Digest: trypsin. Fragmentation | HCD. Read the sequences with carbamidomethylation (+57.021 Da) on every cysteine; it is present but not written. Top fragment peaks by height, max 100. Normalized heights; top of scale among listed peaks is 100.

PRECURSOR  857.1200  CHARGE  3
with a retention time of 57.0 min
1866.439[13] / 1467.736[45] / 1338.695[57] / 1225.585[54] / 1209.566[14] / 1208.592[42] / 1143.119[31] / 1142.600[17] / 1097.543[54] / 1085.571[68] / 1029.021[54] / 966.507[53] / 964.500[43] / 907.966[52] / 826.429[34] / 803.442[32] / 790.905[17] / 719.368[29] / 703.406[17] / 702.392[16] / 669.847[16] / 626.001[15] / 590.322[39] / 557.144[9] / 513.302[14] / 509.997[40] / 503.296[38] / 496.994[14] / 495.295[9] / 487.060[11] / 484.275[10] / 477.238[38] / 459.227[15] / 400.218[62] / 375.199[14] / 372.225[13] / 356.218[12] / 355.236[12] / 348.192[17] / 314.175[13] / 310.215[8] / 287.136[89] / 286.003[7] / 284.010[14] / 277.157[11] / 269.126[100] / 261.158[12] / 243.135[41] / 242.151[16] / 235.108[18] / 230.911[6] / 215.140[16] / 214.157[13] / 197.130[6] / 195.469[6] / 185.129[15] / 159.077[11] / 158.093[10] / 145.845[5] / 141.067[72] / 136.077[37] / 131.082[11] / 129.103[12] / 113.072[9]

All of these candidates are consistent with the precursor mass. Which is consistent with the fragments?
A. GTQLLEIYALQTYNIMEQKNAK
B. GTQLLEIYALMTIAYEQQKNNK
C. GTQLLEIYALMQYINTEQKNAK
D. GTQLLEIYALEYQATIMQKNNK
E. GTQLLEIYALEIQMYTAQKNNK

E, sequence GTQLLEIYALEIQMYTAQKNNK.

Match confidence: almost certain, 99%
Peak assignments:
261.16,y2
131.08,y2^2+
375.20,y3
503.30,y4
702.39,y6
803.44,y7
966.51,y8
1097.54,y9
1225.59,y10
1338.70,y11
669.85,y11^2+
1467.74,y12
790.91,y13^2+
826.43,y14^2+
907.97,y15^2+
964.50,y16^2+
1029.02,y17^2+
1085.57,y18^2+
159.08,b2
287.14,b3
400.22,b4
513.30,b5
129.10,y1-18
1208.59,y10-17
141.07,b2-18
269.13,b3-18
495.30,b5-18
372.23,a4
185.13,int. AL
214.16,int. QL-28
215.14,int. LE-28
235.11,int. YA
242.15,int. QL
243.14,int. LE
277.16,int. IY
348.19,int. IYA
355.24,int. QLL
356.22,int. LLE
477.24,int. EIYA
484.28,int. QLLE
136.08,imm. Y